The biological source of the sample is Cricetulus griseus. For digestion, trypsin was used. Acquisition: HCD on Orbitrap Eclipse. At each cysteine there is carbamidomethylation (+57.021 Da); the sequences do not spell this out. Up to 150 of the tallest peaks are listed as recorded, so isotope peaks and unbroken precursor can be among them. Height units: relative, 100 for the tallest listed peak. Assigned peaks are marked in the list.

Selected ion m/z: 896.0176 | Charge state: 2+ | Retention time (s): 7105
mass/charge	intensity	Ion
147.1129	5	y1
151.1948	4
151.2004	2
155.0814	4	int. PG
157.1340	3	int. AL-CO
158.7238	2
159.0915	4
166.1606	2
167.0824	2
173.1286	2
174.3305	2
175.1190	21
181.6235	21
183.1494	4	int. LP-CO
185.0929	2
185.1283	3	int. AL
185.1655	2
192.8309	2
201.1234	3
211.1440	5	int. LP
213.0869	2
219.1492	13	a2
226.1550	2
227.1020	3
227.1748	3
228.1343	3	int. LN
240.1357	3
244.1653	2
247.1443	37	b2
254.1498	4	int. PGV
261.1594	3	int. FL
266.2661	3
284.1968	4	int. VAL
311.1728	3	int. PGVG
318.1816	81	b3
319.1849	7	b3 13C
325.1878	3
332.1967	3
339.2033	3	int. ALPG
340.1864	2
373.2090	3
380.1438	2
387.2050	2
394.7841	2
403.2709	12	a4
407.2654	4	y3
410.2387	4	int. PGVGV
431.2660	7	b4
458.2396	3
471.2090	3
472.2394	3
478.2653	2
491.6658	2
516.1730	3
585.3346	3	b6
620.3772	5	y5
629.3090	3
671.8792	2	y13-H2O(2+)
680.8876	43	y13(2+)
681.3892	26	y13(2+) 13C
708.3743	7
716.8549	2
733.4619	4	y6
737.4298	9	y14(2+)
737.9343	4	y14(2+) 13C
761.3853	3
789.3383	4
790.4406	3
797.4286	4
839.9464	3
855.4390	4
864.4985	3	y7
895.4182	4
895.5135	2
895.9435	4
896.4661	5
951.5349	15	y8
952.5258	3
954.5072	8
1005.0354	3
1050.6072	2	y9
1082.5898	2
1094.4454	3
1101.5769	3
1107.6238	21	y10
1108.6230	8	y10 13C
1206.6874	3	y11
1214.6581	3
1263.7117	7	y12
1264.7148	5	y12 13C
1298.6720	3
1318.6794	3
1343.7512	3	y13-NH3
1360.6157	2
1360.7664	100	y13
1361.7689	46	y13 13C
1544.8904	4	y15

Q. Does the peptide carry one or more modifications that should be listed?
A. The answer is no.

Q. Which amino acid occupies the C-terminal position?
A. That is lysine (K).

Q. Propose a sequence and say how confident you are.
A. FVALPGVGVSMLNVFLK
Estimated confidence: 99%

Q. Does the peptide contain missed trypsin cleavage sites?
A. None.

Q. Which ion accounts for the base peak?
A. m/z 1360.7664 corresponds to y13, i.e. the last 13 residues (PGVGVSMLNVFLK), charge 1+.

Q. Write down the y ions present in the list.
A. y1, y3, y5, y6, y7, y8, y9, y10, y11, y12, y13, y14 and y15.

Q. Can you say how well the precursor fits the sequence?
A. Calculation gives m/z 896.0155, hence an error of +2.3 ppm.